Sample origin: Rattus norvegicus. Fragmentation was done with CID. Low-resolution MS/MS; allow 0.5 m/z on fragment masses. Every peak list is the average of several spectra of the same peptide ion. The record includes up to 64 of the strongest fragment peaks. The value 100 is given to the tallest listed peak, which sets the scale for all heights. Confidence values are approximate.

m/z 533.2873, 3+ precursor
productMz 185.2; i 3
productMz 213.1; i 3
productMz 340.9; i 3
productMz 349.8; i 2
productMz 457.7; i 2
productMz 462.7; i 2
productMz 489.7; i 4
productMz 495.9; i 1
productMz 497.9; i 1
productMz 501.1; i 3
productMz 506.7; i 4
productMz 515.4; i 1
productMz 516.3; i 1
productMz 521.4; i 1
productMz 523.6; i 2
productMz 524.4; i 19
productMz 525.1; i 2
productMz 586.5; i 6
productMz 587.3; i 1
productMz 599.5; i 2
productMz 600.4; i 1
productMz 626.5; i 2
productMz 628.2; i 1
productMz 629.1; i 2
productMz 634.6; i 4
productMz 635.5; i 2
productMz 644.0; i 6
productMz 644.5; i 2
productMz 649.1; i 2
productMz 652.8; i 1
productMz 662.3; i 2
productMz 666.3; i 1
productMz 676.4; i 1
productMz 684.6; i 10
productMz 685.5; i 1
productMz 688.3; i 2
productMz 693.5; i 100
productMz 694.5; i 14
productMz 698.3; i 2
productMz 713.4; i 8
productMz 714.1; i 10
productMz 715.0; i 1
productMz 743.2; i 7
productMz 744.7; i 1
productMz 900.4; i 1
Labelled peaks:
698.3,y5
349.8,y5^2
586.5,y9^2
644.0,y10^2
693.5,y11^2
743.2,y12^2
213.1,b2
662.3,b11^2
185.2,a2
684.6,y11-H2O^2 or b6
Best candidate: LVVDKETDEFFKK
Reliability: 0.99
Could also be: none close
Mods: none | Molecular formula: C74H116N16O23 | Matched intensity: 57% | Protein's organism: Rattus norvegicus